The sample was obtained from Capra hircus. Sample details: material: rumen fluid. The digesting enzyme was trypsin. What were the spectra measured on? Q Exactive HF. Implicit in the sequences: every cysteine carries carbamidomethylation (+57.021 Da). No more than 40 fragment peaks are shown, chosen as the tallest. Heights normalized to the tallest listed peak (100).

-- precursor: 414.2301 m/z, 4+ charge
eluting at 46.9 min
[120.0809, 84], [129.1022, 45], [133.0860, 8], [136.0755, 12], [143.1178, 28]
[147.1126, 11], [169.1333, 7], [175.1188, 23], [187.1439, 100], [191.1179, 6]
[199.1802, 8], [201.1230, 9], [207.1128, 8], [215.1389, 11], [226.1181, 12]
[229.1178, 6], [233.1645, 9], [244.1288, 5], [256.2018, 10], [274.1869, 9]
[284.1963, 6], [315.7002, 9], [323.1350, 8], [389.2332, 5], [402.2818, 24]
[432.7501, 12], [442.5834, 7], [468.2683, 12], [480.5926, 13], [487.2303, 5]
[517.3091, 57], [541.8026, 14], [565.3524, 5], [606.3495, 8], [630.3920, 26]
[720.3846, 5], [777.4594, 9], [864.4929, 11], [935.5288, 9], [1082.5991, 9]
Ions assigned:
y1: 175.1188
y2: 274.1869
y3: 402.2818
y4: 517.3091
y5: 630.3920
y5 2+: 315.7002
y6: 777.4594
y6 2+: 389.2332
y7: 864.4929
y7 2+: 432.7501
y8: 935.5288
y8 2+: 468.2683
y9: 1082.5991
y9 2+: 541.8026
y12 2+: 720.3846
y12 3+: 480.5926
b2: 215.1389
a2: 187.1439
int. ID-CO: 201.1230
int. ID: 229.1178
int. DK: 244.1288
F immonium: 120.0809
Possible identities: {"TLNDKFASFIDKVR": "99%"}
Modified residues: none
Bonds covered: 10 of 13
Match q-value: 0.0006
Protein match: Keratin 76 (KRT76, A0A452EZN9)
Protein positions: 145-158
Order taken from the database: T1-L2, N3-K5